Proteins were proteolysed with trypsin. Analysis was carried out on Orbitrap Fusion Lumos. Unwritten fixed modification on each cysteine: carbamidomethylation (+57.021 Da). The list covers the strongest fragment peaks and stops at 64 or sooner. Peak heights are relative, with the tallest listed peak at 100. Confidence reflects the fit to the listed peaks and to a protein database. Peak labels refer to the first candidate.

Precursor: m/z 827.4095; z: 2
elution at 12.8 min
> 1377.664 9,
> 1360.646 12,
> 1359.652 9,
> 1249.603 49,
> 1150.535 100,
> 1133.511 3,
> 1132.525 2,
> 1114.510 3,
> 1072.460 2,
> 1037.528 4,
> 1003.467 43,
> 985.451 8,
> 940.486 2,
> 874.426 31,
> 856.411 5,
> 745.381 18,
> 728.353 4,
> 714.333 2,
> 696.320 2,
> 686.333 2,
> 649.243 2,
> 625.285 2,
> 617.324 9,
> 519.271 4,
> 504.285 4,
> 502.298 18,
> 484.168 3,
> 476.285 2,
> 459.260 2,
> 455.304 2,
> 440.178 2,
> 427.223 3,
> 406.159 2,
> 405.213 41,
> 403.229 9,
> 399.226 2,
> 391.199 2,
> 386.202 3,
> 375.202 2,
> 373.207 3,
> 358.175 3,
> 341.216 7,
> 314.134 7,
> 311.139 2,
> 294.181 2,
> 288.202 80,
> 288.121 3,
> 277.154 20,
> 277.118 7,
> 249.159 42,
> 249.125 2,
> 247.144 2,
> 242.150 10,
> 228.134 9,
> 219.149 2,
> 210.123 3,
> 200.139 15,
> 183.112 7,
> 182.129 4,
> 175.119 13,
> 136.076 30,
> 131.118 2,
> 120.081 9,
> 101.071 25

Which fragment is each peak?
175.119 -> y1 +R | 288.202 -> y2 +L | 403.229 -> y3 +D | 502.298 -> y4 +V | 617.324 -> y5 +D | 745.381 -> y6 +Q | 874.426 -> y7 +E | 1003.467 -> y8 +E | 1150.535 -> y9 +F | 1249.603 -> y10 +V | 1377.664 -> y11 +Q | 277.154 -> b2 +YL | 405.213 -> b3 +Q | 504.285 -> b4 +V | 386.202 -> y3-NH3 | 728.353 -> y6-NH3 | 856.411 -> y7-H2O | 985.451 -> y8-H2O | 1132.525 -> y9-H2O | 1133.511 -> y9-NH3 | 1359.652 -> y11-H2O | 1360.646 -> y11-NH3 | 249.159 -> a2 | 476.285 -> a4 | 200.139 -> int(QV-CO) | 219.149 -> int(VF-CO) | 228.134 -> int(QV) | 242.150 -> int(LQ) | 247.144 -> int(VF) | 249.125 -> int(FE-CO) | 277.118 -> int(FE) | 341.216 -> int(LQV) | 375.202 -> int(QVF) | 406.159 -> int(FEE) | 101.071 -> Q immonium | 120.081 -> F immonium | 136.076 -> Y immonium

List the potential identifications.
YLQVFEEQDVDLR [0.99]

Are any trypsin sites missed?
No.

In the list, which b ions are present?
b2, b3 and b4.